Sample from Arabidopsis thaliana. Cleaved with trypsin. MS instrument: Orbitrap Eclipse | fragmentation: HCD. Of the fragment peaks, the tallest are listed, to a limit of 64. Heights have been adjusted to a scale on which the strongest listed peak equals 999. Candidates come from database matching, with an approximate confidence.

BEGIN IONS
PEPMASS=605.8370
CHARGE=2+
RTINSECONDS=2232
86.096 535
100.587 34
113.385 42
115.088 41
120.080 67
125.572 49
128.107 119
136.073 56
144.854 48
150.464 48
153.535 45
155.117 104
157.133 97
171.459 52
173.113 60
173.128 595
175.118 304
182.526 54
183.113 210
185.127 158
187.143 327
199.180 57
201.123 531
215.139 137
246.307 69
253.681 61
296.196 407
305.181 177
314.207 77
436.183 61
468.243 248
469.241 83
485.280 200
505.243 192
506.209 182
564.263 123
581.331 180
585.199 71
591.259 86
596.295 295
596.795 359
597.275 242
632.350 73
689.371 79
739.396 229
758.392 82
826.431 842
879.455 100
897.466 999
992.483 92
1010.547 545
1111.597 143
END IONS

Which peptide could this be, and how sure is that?
  VTIASSAIYSAK | firm

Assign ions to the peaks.
y9 897.466
y8 826.431
a2 173.128
y10 1010.547
imm L/I 86.096
b2 201.123
b3-H2O 296.196
int. TI-CO 187.143
y4 468.243
y7 739.396
b2-H2O 183.113
y5 581.331
y3 305.181
int. IA 185.127
y11 1111.597
int. TI 215.139
y9-H2O 879.455
int. IA-CO 157.133
b3 314.207
imm Y 136.073

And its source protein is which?
Acyl-coenzyme A oxidase 3, peroxisomal (ACX3, P0CZ23), residues 337 to 348; it is shared, with other genes numbering 6.